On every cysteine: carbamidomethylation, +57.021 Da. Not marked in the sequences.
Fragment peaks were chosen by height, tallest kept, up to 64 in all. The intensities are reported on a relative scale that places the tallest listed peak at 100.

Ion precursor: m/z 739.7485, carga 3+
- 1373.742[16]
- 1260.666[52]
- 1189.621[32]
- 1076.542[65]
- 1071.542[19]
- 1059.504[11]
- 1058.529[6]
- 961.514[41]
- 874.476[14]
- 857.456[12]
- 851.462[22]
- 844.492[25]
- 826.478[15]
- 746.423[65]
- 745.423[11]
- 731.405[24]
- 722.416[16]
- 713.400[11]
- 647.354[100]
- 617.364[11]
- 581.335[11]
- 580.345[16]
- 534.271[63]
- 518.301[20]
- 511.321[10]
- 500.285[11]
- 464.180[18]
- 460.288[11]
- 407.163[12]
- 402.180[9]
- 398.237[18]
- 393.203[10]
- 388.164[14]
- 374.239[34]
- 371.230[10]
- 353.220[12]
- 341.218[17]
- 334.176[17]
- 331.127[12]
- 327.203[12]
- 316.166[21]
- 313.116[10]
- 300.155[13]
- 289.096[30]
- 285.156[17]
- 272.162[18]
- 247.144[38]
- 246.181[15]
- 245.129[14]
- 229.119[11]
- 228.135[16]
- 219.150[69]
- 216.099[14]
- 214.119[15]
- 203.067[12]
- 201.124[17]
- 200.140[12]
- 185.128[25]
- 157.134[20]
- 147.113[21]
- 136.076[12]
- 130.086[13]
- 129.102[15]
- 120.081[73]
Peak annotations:
147.11,y1 +K
246.18,y2 +V
374.24,y4 +GA
534.27,y5 +C
647.35,y6 +L
746.42,y7 +V
874.48,y8 +Q
961.51,y9 +S
1076.54,y10 +D
1189.62,y11 +I
1260.67,y12 +A
1373.74,y13 +I
247.14,b2 +VF
334.18,b3 +S
518.30,b5 +LA
617.36,b6 +V
731.41,b7 +N
844.49,b8 +L
129.10,y1-H2O
130.09,y1-NH3
857.46,y8-NH3
1058.53,y10-H2O
316.17,b3-H2O
500.29,b5-H2O
713.40,b7-H2O
826.48,b8-H2O
219.15,a2
157.13,internal LA-CO
185.13,internal LA
200.14,internal NL-CO
201.12,internal SL
203.07,internal DS
214.12,internal VN
216.10,internal SQ
228.14,internal NL
229.12,internal ID
272.16,internal SLA
285.16,internal AVN
289.10,internal CGA
300.16,internal AID
313.12,internal DSQ-H2O
327.20,internal VNL
331.13,internal DSQ
341.22,internal NLI
371.23,internal SLAV
388.16,internal CGAV
398.24,internal LAVN
402.18,internal LCGA
120.08,imm F
ID: VFSLAVNLIAIDSQVLCGAVK [0.99]
Mods: only the fixed ones; Precursor error: -0.1 ppm; Taxon: Homo sapiens

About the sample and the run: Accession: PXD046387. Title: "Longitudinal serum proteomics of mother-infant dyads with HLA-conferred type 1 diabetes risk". In terms of species, the sample is from Homo sapiens. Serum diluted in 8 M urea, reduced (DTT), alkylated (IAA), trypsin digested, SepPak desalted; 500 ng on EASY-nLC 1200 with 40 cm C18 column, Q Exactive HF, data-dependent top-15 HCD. The sample: material: serum; clinical group: HLA-conferred type 1 diabetes risk. Proteins were proteolysed with trypsin. Fragmentation: HCD; instrument: Q Exactive HF.